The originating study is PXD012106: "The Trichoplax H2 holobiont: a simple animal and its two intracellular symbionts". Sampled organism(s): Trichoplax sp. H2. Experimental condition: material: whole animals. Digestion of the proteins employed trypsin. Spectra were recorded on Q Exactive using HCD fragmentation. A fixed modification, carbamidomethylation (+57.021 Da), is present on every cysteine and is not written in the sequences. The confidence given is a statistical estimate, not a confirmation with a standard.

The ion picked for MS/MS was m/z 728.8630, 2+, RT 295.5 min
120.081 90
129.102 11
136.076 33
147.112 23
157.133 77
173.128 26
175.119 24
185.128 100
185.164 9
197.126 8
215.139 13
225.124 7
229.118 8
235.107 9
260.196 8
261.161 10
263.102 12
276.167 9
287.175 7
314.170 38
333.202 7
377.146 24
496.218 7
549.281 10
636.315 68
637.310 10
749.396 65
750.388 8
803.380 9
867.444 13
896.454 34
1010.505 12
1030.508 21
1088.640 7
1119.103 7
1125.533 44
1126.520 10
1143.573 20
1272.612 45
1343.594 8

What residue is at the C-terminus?
Arginine (R).

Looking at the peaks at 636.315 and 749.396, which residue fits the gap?
The residue matching the gap of 113.081 is leucine or isoleucine (L/I), residue mass 113.084.

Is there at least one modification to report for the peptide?
No, none to report.

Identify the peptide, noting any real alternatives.
1) IAFDNFISCITR - 99%

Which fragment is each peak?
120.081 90 imm(F)
129.102 11 ?
136.076 33 ?
147.112 23 ?
157.133 77 a2
173.128 26 ?
175.119 24 y1
185.128 100 b2
185.164 9 ?
197.126 8 internal IT-H2O
215.139 13 internal IT
225.124 7 ?
229.118 8 ?
235.107 9 internal FD-CO
260.196 8 ?
261.161 10 internal FI
263.102 12 internal FD
276.167 9 y2
287.175 7 ?
314.170 38 ?
333.202 7 ?
377.146 24 internal FDN
496.218 7 ?
549.281 10 y4
636.315 68 y5
637.310 10 ?
749.396 65 y6
750.388 8 ?
803.380 9 ?
867.444 13 ?
896.454 34 ?
1010.505 12 y8
1030.508 21 ?
1088.640 7 ?
1119.103 7 ?
1125.533 44 y9
1126.520 10 ?
1143.573 20 ?
1272.612 45 y10
1343.594 8 ?

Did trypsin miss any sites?
It has none.